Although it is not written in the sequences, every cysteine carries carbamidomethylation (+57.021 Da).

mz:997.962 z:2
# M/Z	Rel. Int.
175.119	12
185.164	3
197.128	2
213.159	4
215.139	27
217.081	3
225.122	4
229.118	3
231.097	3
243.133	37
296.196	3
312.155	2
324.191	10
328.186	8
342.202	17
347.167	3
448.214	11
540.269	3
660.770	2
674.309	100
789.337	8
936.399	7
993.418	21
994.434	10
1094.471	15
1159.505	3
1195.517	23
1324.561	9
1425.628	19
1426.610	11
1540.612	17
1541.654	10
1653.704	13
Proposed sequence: EIVLDTETTGFDPETGDR
Conf.: secure
Formula: C84H131N21O35; Calculated monoisotopic mass: 1993.9116 Da; Matched intensity: 80%; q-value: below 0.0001; Organism: Ruegeria pomeroyi; Measured neutral mass: 1993.909 Da
Annotated peaks: 175.12 is y1, 347.17 is y3, 448.21 is y4, 674.31 is y6, 789.34 is y7, 936.40 is y8, 993.42 is y9, 1094.47 is y10, 1195.52 is y11, 1324.56 is y12, 1653.70 is y15, 243.13 is b2, 342.20 is b3, 225.12 is b2-H2O, 324.19 is b3-H2O, 215.14 is a2, 185.16 is internal IV-CO, 213.16 is internal IV, 217.08 is internal DT, 229.12 is internal LD, 231.10 is internal TE, 328.19 is internal VLD

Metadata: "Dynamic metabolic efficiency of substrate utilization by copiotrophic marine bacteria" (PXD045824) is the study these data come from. The study covers Alteromonas macleodii and Ruegeria pomeroyi DSS-3. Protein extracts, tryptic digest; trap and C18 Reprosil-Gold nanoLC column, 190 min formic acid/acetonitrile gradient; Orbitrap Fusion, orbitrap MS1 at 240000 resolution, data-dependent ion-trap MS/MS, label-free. Conditions of this sample: strain: DSS-3; material: cells; medium: acetate. Digest: trypsin. Analysis was carried out on Orbitrap Fusion.